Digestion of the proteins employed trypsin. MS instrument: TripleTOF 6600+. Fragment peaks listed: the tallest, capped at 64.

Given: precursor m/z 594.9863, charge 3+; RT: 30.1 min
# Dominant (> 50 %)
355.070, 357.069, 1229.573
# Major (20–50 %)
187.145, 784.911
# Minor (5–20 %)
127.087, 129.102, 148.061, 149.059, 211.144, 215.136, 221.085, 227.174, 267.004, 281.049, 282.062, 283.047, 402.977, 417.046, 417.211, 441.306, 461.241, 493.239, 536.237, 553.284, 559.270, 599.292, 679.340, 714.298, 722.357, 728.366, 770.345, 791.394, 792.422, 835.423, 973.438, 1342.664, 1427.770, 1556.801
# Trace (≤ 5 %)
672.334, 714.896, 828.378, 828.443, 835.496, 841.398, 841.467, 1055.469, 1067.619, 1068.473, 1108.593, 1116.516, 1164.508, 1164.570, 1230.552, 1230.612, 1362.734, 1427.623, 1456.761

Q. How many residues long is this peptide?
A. A total of 15 residues.

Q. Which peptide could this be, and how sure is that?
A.
* TLILIPC(cam)HGVWFGNR	0.99

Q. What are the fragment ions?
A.
| m/z | ion |
|---|---|
| 1229.573 | y10 |
| 784.911 | y13^2 |
| 187.145 | a2 |
| 215.136 | b2 |
| 679.340 | y5 |
| 1342.664 | y11 |
| 441.306 | b4 |
| 728.366 | y12^2 |
| 835.423 | y7 |
| 841.467 | y14^2 |

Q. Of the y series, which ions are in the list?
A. y5, y7, y10, y11, y12, y13 and y14.